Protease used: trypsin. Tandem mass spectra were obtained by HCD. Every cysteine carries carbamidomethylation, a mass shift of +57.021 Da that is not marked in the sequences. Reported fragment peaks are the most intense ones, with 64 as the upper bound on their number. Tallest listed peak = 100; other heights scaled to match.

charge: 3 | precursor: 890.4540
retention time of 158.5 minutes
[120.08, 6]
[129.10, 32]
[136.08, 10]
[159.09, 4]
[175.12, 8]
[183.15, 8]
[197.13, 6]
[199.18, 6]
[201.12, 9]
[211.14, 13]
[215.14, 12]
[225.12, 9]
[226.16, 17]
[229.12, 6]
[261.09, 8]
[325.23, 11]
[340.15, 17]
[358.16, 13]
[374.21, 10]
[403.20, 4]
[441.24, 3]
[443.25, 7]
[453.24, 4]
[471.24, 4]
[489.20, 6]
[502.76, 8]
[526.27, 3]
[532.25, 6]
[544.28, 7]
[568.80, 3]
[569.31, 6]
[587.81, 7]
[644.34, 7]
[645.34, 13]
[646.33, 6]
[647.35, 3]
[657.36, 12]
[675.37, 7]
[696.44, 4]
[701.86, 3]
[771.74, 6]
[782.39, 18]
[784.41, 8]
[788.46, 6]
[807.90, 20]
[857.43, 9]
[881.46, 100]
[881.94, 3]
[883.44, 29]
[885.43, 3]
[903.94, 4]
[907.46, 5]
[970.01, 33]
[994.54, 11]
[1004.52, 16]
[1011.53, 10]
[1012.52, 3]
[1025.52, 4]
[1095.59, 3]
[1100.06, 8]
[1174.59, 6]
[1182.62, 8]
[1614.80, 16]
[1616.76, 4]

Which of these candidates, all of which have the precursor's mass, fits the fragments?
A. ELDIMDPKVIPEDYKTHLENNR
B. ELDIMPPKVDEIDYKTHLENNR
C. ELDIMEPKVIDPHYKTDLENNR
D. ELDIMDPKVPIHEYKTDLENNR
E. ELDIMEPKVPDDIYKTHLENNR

E

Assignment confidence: 0.99
Annotated peaks:
immonium Y 136.08
y1 175.12
int VP 197.13
int LD-CO 201.12
a2 215.14
b2-H2O 225.12
int PK 226.16
int LD 229.12
int ME 261.09
int PKV 325.23
b3-H2O 340.15
b3 358.16
y3 403.20
a4 443.25
b4-H2O 453.24
b4 471.24
int DIME 489.20
y4 532.25
y9^2 587.81
y10^2 644.34
y5 645.34
y11^2 701.86
y6 782.39
y13^2 807.90
y14^2 857.43
y7 883.44
b15-NH3^2 885.43
y16^2 970.01
y8 1011.53
y17-H2O^2 1025.52
y18^2 1100.06
y9 1174.59
y13 1614.80